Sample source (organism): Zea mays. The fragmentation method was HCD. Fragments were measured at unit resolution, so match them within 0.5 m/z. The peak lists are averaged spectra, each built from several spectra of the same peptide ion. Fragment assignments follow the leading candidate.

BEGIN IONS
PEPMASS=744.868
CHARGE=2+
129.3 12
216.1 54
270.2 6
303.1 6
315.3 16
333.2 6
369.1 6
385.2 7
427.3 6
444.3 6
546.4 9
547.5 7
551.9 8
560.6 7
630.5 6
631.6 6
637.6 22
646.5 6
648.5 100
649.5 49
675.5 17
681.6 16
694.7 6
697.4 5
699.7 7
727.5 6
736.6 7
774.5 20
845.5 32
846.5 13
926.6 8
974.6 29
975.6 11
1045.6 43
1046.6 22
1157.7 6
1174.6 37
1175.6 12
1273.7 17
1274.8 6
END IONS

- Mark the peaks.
    129.3 y1-H2O
  216.1 b2
  315.3 b3
  427.3 b4-NH3
  444.3 b4
  546.4 y4
  637.6 y11(2+)
  675.5 y5
  694.7 y12(2+)
  697.4 b7-H2O
  774.5 y6
  845.5 y7
  846.5 y7 M+1
  926.6 b9-NH3
  974.6 y8
  975.6 y8 M+1
  1045.6 y9
  1046.6 y9 M+1
  1157.7 y10-NH3
  1174.6 y10
  1175.6 y10 M+1
  1273.7 y11
  1274.8 y11 M+1

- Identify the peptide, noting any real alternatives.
  TNVEAEAVENERK (confidence 0.99)

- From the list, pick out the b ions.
  b2, b3 and b4.

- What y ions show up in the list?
  y4, y5, y6, y7, y8, y9, y10, y11 and y12.

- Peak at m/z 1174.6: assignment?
  m/z 1174.6 is labelled y10, which refers to the last 10 residues (EAEAVENERK), charge 1+.